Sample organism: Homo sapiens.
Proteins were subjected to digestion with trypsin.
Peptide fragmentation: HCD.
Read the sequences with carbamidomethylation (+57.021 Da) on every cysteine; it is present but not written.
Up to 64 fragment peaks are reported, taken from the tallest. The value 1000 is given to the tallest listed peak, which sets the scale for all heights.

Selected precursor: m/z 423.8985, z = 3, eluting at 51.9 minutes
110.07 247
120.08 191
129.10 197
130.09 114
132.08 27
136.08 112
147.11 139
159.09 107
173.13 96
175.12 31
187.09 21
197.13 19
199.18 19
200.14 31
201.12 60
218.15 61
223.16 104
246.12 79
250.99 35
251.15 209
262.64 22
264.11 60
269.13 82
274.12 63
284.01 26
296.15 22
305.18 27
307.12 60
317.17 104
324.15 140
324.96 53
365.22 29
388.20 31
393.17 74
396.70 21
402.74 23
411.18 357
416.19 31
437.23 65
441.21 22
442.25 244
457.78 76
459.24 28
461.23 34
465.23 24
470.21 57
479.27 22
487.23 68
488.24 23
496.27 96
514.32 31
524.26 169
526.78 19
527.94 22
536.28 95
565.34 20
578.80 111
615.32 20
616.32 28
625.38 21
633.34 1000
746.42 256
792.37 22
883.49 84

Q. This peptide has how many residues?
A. Residues: 11.

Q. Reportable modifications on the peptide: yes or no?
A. No reportable modification.

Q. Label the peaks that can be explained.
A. imm H = 110.07, imm F = 120.08, y(1)-H2O = 129.10, y(1)-NH3 = 130.09, y(1) = 147.11, imm W = 159.09, a(2) = 173.13, y(2)-H2O = 200.14, b(2) = 201.12, y(2) = 218.15, HL-CO internal = 223.16, SW-CO internal = 246.12, HL internal = 251.15, b(4)^2+ = 262.64, PGN internal = 269.13, SW internal = 274.12, WH-CO internal = 296.15, y(6)^2+ = 317.17, WH internal = 324.15, y(3) = 365.22, SWH-H2O internal = 393.17, SWH internal = 411.18, PGNF internal = 416.19, WHL internal = 437.23, y(8)^2+ = 442.25, y(4) = 479.27, PGNFA internal = 487.23, a(4) = 496.27, b(4) = 524.26, b(9)^2+ = 526.78, y(5) = 536.28, y(10)^2+ = 578.80, y(6)-NH3 = 616.32, y(6) = 633.34, y(7) = 746.42, y(8) = 883.49

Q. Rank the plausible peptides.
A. LSWHLPGNFAK (confidence 99%)